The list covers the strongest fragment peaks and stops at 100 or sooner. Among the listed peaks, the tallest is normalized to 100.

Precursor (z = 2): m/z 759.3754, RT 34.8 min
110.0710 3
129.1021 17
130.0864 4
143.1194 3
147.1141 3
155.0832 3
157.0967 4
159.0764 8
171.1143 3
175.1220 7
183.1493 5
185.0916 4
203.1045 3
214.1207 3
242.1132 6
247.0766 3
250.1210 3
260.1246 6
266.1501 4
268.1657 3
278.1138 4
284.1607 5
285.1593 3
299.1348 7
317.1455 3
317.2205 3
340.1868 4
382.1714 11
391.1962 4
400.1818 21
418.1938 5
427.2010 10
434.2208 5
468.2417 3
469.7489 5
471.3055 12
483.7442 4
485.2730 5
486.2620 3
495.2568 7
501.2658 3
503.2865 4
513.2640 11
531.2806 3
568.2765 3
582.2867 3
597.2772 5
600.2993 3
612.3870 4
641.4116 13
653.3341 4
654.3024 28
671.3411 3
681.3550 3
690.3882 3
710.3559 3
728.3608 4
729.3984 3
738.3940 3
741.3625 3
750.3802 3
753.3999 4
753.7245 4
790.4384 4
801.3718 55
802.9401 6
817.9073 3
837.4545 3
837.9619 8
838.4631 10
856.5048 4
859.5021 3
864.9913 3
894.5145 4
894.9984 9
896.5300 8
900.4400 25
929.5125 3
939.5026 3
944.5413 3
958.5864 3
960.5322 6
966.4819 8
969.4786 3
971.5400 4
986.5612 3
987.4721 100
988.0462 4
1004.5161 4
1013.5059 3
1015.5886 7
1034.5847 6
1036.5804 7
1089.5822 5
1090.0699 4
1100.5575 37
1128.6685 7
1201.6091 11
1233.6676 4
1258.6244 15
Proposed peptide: TGTGTISVFGYQMR (confident)
Calculated monoisotopic mass: 1516.7344 Da
Mass error: +1.2 ppm
Explained intensity: 50%
Taxon: Cellulophaga lytica
Measured neutral mass: 1516.736 Da
Order taken from the database: T1-G2, Q12-M13
What each peak is:
| m/z | ion |
|---|---|
| 159.0764 | b2 |
| 175.1220 | y1 |
| 242.1132 | b3-H2O |
| 260.1246 | b3 |
| 299.1348 | b4-H2O |
| 317.1455 | b4 |
| 400.1818 | b5-H2O |
| 418.1938 | b5 |
| 434.2208 | y3 |
| 503.2865 | a6 |
| 513.2640 | b6-H2O |
| 531.2806 | b6 |
| 597.2772 | y4 |
| 600.2993 | b7-H2O |
| 654.3024 | y5 |
| 671.3411 | y12-H2O++ |
| 801.3718 | y6 |
| 900.4400 | y7 |
| 987.4721 | y8 |
| 1100.5575 | y9 |
| 1201.6091 | y10 |
| 1258.6244 | y11 |
Likely co-fragmented peptide: NYILGVVSEIQKR (2+, m/z 759.94): b2 278.1138, b3 391.1962, y7 859.5021, y9 1015.5886, y10 1128.6685

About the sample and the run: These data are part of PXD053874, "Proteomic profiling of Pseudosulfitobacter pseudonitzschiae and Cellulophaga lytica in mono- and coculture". Species listed for the study: Cellulophaga lytica and Pseudosulfitobacter pseudonitzschiae. Sample conditions: material: cells from agar colonies; medium: RMAR agar (1.2% agar). Digestion protease: trypsin. Spectra were recorded on Orbitrap Exploris 480 using HCD fragmentation.